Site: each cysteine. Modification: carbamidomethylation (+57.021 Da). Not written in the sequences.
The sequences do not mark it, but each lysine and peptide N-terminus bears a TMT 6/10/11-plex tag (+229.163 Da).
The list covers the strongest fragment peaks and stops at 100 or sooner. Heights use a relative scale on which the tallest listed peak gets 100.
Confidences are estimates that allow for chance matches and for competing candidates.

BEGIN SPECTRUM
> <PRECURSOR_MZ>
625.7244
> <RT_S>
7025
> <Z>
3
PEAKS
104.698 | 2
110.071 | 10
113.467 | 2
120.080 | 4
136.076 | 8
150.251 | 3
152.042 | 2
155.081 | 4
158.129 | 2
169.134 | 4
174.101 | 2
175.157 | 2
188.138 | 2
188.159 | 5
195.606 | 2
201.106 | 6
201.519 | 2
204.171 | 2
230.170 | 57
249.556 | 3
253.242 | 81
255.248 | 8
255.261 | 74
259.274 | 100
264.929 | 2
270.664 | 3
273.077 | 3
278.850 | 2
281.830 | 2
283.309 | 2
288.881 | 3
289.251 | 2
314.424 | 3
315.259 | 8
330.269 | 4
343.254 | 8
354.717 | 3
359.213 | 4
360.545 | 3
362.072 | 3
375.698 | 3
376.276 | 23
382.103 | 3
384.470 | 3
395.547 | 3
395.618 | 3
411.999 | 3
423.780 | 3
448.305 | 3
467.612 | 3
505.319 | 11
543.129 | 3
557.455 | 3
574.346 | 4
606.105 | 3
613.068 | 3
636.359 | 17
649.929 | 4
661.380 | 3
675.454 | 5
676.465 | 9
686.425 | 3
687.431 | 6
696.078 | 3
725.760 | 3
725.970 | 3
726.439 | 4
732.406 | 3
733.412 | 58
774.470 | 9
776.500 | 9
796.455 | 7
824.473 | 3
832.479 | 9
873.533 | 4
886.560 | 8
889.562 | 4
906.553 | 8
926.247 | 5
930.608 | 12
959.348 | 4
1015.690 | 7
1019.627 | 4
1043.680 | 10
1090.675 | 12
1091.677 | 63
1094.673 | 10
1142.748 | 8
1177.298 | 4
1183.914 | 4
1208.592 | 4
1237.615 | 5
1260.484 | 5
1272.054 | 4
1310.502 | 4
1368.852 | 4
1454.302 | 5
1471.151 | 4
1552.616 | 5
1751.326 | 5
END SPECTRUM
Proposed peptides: {"LKTEIVPMEK": "99%"}
Formula: C77[13C]12H154N15[15N]3O22S
Calculated monoisotopic mass: 1874.1519 Da
Mass error: -0.3 ppm
Intensity explained: 26%
Bonds covered: 7 of 9
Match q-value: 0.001
Source protein: Poly [ADP-ribose] polymerase (MGAL_10B060864, A0A8B6H758)
Position in protein: 772-781
Protein's organism: Mytilus galloprovincialis
Precursor neutral mass: 1874.151 Da
Marked peaks:
230.170: tag ion
315.259: a1
343.254: b1
376.276: y1
505.319: y2
636.359: y3
733.412: y4
832.479: y5
930.608: b4
1015.690: a5
1043.680: b5
1142.748: b6

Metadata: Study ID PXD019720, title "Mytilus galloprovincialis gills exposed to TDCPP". The sample was taken from Mytilus galloprovincialis. Sample details: run type: fraction series; material: gills; mixed conditions: control, solvent control (acetone) and TDCPP 10 µg/L at 7 and 28 days; extract: high pH reversed-phase peptide fraction; fraction: fraction 6. Digest: trypsin. MS used: LTQ Orbitrap Elite.